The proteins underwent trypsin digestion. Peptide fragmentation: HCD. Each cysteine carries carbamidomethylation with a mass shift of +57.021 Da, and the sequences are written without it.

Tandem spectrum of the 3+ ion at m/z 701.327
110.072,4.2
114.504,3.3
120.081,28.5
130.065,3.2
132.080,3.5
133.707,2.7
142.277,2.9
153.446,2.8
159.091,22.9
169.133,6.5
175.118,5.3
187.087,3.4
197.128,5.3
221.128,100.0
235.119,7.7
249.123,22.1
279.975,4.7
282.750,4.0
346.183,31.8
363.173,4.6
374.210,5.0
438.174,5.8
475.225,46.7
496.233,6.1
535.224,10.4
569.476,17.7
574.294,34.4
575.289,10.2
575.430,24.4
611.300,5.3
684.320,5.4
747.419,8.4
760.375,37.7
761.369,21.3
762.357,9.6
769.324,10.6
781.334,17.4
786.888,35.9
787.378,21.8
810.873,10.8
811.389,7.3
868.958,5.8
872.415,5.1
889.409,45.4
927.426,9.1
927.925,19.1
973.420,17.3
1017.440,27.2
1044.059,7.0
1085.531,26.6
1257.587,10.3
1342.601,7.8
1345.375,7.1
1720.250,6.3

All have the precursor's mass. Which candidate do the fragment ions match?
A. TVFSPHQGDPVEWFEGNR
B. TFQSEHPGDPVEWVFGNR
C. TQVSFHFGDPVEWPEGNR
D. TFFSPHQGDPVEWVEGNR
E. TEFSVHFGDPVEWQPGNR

The peptide is TFFSPHQGDPVEWVEGNR (D). b and y ions matched: 3 for A, 4 for B, 3 for C, 12 for D and 2 for E.

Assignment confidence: very strong
Fragment annotation: 175.118: y(1) +R, 346.183: y(3) +GN, 475.225: y(4) +E, 574.294: y(5) +V, 760.375: y(6) +W, 889.409: y(7) +E, 1085.531: y(9) +PV, 1257.587: y(11) +GD, 927.426: y(16)++, 249.123: b(2) +TF, 1017.440: b(9), 1342.601: b(12) +PVE, 684.320: y(12)-H2O++, 221.128: a(2), 169.133: internal PV-CO, 197.128: internal PV, 235.119: internal PH, 363.173: internal PHQ, 438.174: internal HQGD, 535.224: internal PHQGD, 110.072: imm(H), 120.081: imm(F), 159.091: imm(W), 927.925: y(16)++ 13C